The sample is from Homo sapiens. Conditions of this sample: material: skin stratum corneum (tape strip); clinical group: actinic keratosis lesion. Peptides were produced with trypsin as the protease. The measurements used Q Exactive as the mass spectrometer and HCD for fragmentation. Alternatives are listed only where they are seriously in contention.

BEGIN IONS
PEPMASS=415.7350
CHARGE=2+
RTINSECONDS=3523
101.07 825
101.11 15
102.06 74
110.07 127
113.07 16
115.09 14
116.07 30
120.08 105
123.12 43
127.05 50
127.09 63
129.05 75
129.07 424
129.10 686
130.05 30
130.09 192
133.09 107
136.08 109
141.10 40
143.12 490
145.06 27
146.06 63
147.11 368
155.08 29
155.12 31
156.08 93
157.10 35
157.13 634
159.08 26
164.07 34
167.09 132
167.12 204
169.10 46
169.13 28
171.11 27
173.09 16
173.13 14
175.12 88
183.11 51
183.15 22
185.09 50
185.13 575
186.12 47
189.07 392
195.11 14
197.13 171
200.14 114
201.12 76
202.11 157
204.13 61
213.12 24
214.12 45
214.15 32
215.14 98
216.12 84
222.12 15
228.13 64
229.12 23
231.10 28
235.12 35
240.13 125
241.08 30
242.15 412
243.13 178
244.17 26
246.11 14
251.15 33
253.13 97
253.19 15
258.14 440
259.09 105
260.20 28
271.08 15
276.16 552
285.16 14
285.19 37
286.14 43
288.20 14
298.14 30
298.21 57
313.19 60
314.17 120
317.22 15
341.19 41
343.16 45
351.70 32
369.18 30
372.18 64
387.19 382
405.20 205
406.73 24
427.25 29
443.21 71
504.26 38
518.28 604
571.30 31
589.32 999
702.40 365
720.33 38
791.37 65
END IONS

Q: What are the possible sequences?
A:
* GALALEEK (prob. 90%)

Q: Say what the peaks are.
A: {"y5": 589.32, "a2": 101.07, "y1-H2O": 129.10, "int AL-CO": 157.13, "y4": 518.28, "int AL": 185.13, "y2": 276.16, "y2-H2O": 258.14, "b2": 129.07, "b3": 242.15, "y3-H2O": 387.19, "y1": 147.11, "y6": 702.40, "y3": 405.20, "y1-NH3": 130.09, "int LE": 243.13, "int ALE": 314.17, "int EE": 259.09, "int LE-CO": 215.14, "immonium E": 102.06, "int ALEE": 443.21, "int LEE": 372.18, "b4": 313.19, "int LAL": 298.21, "a4": 285.19, "y6²⁺": 351.70, "a3": 214.15, "y5-H2O": 571.30, "int EE-H2O": 241.08, "int LALE": 427.25, "int EE-CO": 231.10, "prec-H2O²⁺": 406.73, "immonium K": 101.11}